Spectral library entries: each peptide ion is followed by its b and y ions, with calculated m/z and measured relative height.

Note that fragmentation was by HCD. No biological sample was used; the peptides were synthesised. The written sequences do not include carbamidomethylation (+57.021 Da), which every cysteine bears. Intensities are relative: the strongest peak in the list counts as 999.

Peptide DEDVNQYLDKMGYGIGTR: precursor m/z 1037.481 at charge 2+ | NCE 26
723.378	500	y7
808.398	500	y14++
857.933	999	y15++
979.967	500	y17++
982.514	999	y9

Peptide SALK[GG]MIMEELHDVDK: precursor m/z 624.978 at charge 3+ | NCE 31
147.113	307	y1
159.076	704	b2
262.140	179	y2
272.160	833	b3
307.151	154	y5++
361.208	243	y3
363.693	167	y6++
428.214	115	y7++
476.235	346	y4
492.735	179	y8++
514.298	295	b4
558.255	576	y9++
613.294	679	y5
614.798	436	y10++
645.339	218	b5
680.318	999	y11++
726.378	295	y6
756.863	51	b12++
758.423	205	b6
801.387	999	y12++
855.421	256	y7
857.929	615	y13++
863.911	38	b14++
893.447	51	y14++
984.463	384	y8
1018.506	38	b8
1115.504	397	y9
1147.549	38	b9
1228.588	167	y10
1359.628	128	y11

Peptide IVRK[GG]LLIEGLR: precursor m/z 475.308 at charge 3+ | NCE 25
175.119	40	y1
213.160	80	b2
288.203	10	y2
294.179	120	y5++
306.203	30	b4++
345.224	330	y3
350.721	40	y6++
362.745	330	b5++
369.261	30	b3
419.287	599	b6++
474.267	999	y4
475.829	240	b7++
540.350	70	b8++
587.351	959	y5
606.383	320	y9++
611.399	90	b4
625.403	120	b10++
655.917	280	y10++
700.435	360	y6
724.483	230	b5
813.519	10	y7
837.567	210	b6
950.651	10	b7

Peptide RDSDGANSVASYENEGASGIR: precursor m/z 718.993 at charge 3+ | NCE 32
175.119	505	y1
345.224	176	y3
402.168	787	b8++
432.257	411	y4
451.702	94	b9++
474.194	329	b4
487.220	153	b10++
503.294	247	y5
560.315	999	y6
602.253	329	b6
689.358	435	y7
716.296	458	b7
902.396	564	b9
932.443	811	y9
973.433	411	b10
1060.465	294	b11
1095.506	400	y10
1182.539	729	y11
1253.576	799	y12
1352.571	129	b13

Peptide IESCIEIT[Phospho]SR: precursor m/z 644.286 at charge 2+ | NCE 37
175.119	200	y1
243.134	999	b2
262.151	420	y2
330.166	80	b3
443.165	30	y3
490.197	110	b4
556.249	40	y4
685.292	90	y5
798.376	130	y6
1045.438	150	y8

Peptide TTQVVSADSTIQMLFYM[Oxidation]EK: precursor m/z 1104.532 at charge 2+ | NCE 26
147.113	30	y1
331.161	370	b3
423.191	240	y3
430.230	999	b4
529.298	470	b5
586.254	450	y4
616.330	120	b6
687.367	120	b7
733.323	519	y5
802.394	120	b8
846.407	270	y6
889.426	30	b9
977.447	290	y7
990.474	40	b10
1003.484	140	y17++
1218.590	230	y9
1319.637	150	y10
1362.657	50	b13
1406.669	250	y11
1475.741	50	b14
1521.696	380	y12
1592.734	180	y13
1622.809	30	b15
1679.766	509	y14
1778.834	160	y15

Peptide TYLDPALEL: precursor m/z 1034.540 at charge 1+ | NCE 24
493.229	90	b4
542.318	999	y5
657.345	200	y6
661.319	300	b6
770.429	110	y7
774.403	719	b7
903.446	769	b8

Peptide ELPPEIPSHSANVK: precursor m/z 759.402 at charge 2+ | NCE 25
243.134	20	b2
437.239	20	b4
589.812	20	y11++
638.338	999	y12++
679.366	20	b6
839.437	70	y8
952.521	10	y9
1178.616	50	y11
1275.669	20	y12

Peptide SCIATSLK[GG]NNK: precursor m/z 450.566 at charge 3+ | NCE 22
131.081	40	y2++
147.113	80	y1
248.070	999	b2
261.156	190	y2
361.154	190	b3
375.199	80	y3
409.230	130	y6++
459.754	360	y7++
495.272	490	y8++
545.271	70	b9++
551.814	789	y9++
617.337	170	y4
631.830	90	y10++
730.421	110	y5
817.453	180	y6
918.500	180	y7
989.537	50	y8